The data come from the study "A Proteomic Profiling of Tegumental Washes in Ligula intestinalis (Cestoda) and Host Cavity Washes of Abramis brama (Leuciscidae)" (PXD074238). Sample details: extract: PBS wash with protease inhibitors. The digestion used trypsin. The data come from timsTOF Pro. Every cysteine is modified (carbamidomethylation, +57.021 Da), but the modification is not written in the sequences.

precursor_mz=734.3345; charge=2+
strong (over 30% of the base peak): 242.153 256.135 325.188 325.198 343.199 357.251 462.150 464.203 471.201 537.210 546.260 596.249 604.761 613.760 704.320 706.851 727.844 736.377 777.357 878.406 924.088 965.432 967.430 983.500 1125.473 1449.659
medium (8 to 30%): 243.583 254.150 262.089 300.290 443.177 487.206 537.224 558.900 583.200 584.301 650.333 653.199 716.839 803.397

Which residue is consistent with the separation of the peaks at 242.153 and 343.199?
Observed 101.046, residue mass 101.048, matched to threonine (T).

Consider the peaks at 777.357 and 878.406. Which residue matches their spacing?
Between the peaks lies a gap of 101.049, matching threonine (T), for which the residue mass is 101.048.

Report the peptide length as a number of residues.
Residue count: 13.

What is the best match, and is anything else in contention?
AGLTCSTECMPIK [confident, 99%]

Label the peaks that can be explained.
b3 = 242.153 | b4-H2O = 325.188 | b4 = 343.199 | y3 = 357.251 | y10-H2O++ = 604.761 | y10++ = 613.760 | y6 = 777.357 | y7 = 878.406 | y8 = 965.432 | y9 = 1125.473

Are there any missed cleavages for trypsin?
Count: 0.

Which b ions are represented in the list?
b3 and b4.